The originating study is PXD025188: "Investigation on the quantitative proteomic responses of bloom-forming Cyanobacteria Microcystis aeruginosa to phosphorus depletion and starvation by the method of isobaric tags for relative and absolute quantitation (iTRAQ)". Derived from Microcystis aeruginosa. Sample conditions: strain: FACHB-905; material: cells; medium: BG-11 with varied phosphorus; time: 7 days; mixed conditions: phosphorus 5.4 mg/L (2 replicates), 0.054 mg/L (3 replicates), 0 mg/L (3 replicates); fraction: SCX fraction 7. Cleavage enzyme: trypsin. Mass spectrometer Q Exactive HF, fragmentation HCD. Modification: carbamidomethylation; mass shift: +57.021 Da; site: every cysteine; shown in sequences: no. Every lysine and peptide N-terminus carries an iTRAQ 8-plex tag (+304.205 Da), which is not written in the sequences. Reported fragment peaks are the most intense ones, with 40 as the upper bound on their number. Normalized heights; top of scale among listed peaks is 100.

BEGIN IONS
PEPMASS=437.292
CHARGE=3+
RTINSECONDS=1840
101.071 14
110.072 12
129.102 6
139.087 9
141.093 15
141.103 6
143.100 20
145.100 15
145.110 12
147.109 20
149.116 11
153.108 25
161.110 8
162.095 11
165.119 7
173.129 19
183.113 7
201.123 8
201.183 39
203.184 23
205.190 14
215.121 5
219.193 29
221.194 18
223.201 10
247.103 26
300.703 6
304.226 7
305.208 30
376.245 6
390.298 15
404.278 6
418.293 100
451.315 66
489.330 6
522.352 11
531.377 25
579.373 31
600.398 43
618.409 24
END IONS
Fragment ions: {"451.315": "y1 +K", "522.352": "y2 +A", "579.373": "y3 +G", "418.293": "b1 +L", "531.377": "b2 +L", "618.409": "b3 +S", "600.398": "b3-H2O", "390.298": "a1", "173.129": "internal-LS-CO", "183.113": "internal-LS-H2O", "201.123": "internal-LS", "305.208": "tag ion"}
Candidates:
  LLSLGAK | 99%
Explained intensity: 50% | Bonds covered: 6 of 6 | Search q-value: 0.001 | Precursor neutral mass: 1308.854 Da | Order not fixed by the main ion series: none